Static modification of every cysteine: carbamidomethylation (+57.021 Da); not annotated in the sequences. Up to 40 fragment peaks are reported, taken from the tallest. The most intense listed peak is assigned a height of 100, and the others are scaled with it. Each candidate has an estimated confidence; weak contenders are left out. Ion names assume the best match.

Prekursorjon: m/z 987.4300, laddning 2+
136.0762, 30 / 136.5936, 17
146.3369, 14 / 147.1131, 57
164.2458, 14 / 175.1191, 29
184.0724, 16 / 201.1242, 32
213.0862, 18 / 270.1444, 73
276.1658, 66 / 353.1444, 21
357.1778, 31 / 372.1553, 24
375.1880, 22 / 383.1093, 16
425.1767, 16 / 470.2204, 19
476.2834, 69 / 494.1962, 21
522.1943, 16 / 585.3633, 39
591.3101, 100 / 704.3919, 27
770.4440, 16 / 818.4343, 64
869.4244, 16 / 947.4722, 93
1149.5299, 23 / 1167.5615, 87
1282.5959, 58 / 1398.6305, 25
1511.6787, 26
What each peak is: 175.1191 y1; 276.1658 y2; 476.2834 y4; 591.3101 y5; 704.3919 y6; 818.4343 y7; 947.4722 y8; 1167.5615 y10; 1282.5959 y11; 375.1880 b4; 270.1444 b3-H2O; 357.1778 b4-H2O; 201.1242 SL internal; 136.0762 imm. Y
Proposed sequence: SSLSSN[Deamidated]DDGYENIDSLTR
ID confidence: moderate
Close rivals: SSLSSNDDGYENIDSLTR isolated at M+1 (very low)
Deamidation and a 13C precursor both add about 1 Da.

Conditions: Sample from Homo sapiens. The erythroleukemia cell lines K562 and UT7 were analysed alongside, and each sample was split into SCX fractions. Recorded for this sample: material: cord blood-derived erythroid cells; fraction: SCX fraction 1; method: Q Exactive, label-free. Digested with trypsin. Fragmentation by HCD.